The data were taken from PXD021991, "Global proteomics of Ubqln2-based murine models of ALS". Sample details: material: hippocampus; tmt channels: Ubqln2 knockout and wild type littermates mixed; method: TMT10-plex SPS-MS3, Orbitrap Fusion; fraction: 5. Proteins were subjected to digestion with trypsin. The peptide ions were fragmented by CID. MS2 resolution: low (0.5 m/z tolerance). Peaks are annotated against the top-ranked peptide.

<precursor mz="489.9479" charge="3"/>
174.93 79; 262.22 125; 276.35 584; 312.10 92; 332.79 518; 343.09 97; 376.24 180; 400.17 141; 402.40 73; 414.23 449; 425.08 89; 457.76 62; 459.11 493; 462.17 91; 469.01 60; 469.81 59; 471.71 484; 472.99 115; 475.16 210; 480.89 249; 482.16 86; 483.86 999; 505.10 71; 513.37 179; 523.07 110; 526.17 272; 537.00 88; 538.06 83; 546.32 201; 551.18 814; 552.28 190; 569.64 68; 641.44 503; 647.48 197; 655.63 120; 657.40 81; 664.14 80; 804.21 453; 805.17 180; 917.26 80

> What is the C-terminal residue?
R = arginine.

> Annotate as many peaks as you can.
174.93: y1; 312.10: y2; 425.08: y3; 526.17: y4; 641.44: y5; 804.21: y6; 402.40: y6^2+; 917.26: y7; 459.11: y7^2+; 343.09: b1; 551.18: b3; 276.35: b3^2+; 664.14: b4; 332.79: b4^2+; 471.71: b6^2+; 647.48: b9^2+; 513.37: b7-H2O^2+; 569.64: b8-H2O^2+; 414.23: b2 or b5^2+; 483.86: prec-H2O^3+; 552.28: b3 M+1; 805.17: y6 M+1

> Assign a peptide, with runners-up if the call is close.
[+229.1629]-LAHLYDTLHR
ID confidence: 99%
Next best: n/a

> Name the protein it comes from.
Dedicator of cytokinesis protein 9 (DOCK9, Q9BZ29, Homo sapiens), residues 1754 to 1763 (other genes whose proteins hold it: 1).

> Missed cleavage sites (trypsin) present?
Zero missed sites.